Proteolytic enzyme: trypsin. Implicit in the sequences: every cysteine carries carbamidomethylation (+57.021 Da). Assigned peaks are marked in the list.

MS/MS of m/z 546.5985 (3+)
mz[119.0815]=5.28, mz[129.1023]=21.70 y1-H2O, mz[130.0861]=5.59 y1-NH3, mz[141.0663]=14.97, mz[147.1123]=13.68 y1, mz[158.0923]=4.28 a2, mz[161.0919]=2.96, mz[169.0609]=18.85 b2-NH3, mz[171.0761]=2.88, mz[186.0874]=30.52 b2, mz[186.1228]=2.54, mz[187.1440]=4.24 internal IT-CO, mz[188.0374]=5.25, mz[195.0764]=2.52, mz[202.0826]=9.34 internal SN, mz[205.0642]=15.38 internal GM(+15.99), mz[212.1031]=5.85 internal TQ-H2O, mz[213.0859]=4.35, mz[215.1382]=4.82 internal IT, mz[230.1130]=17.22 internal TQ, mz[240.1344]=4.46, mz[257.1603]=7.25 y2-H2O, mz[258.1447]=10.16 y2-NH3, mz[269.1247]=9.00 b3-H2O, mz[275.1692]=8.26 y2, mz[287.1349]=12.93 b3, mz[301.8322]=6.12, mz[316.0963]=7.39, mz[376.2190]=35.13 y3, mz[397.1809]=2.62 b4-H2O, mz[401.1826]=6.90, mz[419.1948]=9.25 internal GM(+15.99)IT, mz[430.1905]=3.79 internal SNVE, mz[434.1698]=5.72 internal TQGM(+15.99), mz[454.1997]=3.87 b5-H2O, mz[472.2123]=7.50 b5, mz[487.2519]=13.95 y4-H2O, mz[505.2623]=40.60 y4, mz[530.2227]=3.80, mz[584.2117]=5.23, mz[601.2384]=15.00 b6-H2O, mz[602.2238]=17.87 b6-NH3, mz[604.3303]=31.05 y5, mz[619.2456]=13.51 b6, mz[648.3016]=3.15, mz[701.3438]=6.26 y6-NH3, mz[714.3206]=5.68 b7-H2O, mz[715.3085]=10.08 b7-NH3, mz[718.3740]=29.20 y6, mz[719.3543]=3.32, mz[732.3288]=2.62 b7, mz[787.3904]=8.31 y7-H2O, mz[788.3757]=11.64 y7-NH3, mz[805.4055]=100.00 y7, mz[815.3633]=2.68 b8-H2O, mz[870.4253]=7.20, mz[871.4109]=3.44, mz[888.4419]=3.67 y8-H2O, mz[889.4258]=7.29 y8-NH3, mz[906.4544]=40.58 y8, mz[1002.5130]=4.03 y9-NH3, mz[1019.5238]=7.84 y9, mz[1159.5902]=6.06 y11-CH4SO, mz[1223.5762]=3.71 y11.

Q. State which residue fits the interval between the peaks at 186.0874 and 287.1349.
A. Observed difference: 101.0475. Matching residue: threonine (T). Residue mass: 101.0477.

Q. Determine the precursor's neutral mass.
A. 1636.774 Da, i.e. (m/z − 1.00728) × 3.

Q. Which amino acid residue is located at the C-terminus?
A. That is lysine (K).

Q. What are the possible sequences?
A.
* ANTQGM(+15.99)ITSNVETQK 99%

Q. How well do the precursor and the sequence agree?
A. The expected m/z is 546.5982, making the error +0.6 ppm.

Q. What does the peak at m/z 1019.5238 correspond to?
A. m/z 1019.5238, ion y9, the last 9 residues (ITSNVETQK), charge 1+.

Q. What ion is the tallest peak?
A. Assignment for m/z 805.4055: y7, i.e. the last 7 residues (SNVETQK), charge 1+.